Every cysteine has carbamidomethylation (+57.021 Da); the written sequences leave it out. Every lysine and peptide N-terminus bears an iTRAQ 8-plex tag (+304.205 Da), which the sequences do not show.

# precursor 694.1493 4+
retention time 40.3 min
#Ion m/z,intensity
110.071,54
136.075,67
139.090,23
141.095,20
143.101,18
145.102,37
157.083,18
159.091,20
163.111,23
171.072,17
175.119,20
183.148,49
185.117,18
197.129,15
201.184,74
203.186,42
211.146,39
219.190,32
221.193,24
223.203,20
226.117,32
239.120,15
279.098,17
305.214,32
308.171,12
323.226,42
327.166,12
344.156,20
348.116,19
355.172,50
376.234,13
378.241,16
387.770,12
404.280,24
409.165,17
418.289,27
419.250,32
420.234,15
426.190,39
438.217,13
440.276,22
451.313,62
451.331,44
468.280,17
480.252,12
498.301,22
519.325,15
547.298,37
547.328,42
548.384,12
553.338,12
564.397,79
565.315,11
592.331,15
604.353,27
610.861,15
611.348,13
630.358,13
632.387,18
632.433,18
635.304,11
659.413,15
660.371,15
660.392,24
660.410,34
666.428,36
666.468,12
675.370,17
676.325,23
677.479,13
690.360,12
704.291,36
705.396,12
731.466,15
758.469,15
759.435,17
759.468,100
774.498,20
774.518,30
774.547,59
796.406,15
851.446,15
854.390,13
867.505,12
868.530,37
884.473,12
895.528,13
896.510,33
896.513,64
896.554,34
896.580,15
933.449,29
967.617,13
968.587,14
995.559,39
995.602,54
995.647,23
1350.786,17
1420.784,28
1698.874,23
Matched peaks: H immonium = 110.071; Y immonium = 136.075; whole tag = 305.214; y4++ = 387.770; b1 = 419.250; y1 = 451.313; b6++ = 498.301; a2 = 519.325; y2 = 564.397; b8++ = 610.861; b3 = 660.392; b9++ = 675.370; y3 = 677.479; y16+++ = 705.396; a4 = 731.466; b4 = 759.468; y4 = 774.547; a5 = 868.530; b5 = 896.513; b6 = 995.602; b10 = 1420.784; b12 = 1698.874
Rank 1: NQIVHVPQEAYDSTLPLIK (confidence 0.99)
Mods: only the fixed ones
Calculated mass: 2772.5635 Da
Mass error: +1.6 ppm
Backbone bonds with an ion: 13 of 18
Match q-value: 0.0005
Source protein: non-specific serine/threonine protein kinase (CDC42BPB, A0ABI7X6C2)
Organism: Felis catus
Observed mass: 2772.568 Da

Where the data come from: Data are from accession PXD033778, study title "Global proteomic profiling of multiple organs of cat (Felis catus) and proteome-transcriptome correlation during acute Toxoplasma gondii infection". In terms of species, the sample is from Felis catus. Recorded for this sample: time: 7 days post-infection. The digest was prepared with trypsin. Spectra were acquired on TripleTOF 5600.